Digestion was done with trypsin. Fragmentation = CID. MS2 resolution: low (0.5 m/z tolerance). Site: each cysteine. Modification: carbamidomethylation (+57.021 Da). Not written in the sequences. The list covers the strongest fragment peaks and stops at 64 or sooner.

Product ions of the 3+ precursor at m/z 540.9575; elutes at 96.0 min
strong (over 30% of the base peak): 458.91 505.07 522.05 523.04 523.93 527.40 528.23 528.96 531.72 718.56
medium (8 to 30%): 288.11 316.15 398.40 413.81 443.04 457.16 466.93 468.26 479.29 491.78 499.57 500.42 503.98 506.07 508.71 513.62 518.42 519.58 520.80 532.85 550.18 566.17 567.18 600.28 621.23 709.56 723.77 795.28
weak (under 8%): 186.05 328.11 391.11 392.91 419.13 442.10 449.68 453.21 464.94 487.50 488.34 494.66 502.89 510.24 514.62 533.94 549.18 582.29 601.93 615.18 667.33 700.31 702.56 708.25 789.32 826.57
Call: ANPVALFLSSAMMLR
Reliability: 99%
Elemental formula: C72H121N19O19S2
Error: -1.3 ppm
Precursor neutral mass: 1619.851 Da
Residues whose order the peaks leave open: A1-N2, P3-A5, F7-L8
Fragment annotation:
| m/z | ion |
|---|---|
| 288.11 | y2 |
| 419.13 | y3 |
| 550.18 | y4 |
| 621.23 | y5 |
| 708.25 | y6 |
| 795.28 | y7 |
| 398.40 | y7(2+) |
| 528.23 | y9(2+) |
| 718.56 | y13(2+) |
| 186.05 | b2 |
| 453.21 | b5 |
| 566.17 | b6 |
| 826.57 | b8 |
| 413.81 | b8(2+) |
| 457.16 | b9(2+) |
| 601.93 | b12(2+) |
| 667.33 | b13(2+) |
| 723.77 | b14(2+) |
| 709.56 | y13-H2O(2+) |
| 491.78 | b10-H2O(2+) |
| 527.40 | b11-H2O(2+) |
| 567.18 | b6 isotope |